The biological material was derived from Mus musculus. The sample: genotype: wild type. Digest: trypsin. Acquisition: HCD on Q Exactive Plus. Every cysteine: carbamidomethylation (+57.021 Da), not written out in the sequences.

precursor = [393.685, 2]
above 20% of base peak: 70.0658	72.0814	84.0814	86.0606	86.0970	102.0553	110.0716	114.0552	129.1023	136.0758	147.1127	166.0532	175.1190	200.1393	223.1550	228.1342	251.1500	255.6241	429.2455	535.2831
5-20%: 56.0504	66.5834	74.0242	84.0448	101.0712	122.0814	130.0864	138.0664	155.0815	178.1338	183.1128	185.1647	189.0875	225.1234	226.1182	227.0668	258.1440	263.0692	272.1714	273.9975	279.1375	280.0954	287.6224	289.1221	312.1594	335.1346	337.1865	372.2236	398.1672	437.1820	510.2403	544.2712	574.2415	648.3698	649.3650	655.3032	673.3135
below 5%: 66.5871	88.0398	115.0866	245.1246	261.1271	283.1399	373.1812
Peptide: (+42.01)-AEDGPQK
Match confidence: firm, 99%
Modified residues: acetylation on the N-terminus | Chemical formula: C32H51N9O14 | Explained intensity: 33% | Protein: Olfactory marker protein (Omp, Q64288) | Protein positions: 2-8 | Taxon: Mus musculus | Observed mass: 785.355 Da | Order taken from the database: P5-Q6
Assigned peaks: 70.0658 immonium P; 84.0448 immonium E-H2O; 84.0814 immonium K-NH3; 86.0606 a1+; 88.0398 immonium D; 101.0712 immonium Q; 102.0553 immonium E; 114.0552 b1+; 129.1023 y1-H2O+; 130.0864 y1-NH3+; 147.1127 y1+; 258.1440 y2-NH3+; 283.1399 GPQ internal; 372.2236 y3+; 398.1672 DGPQ internal; 429.2455 y4+; 544.2712 y5+; 655.3032 y6-H2O+; 673.3135 y6+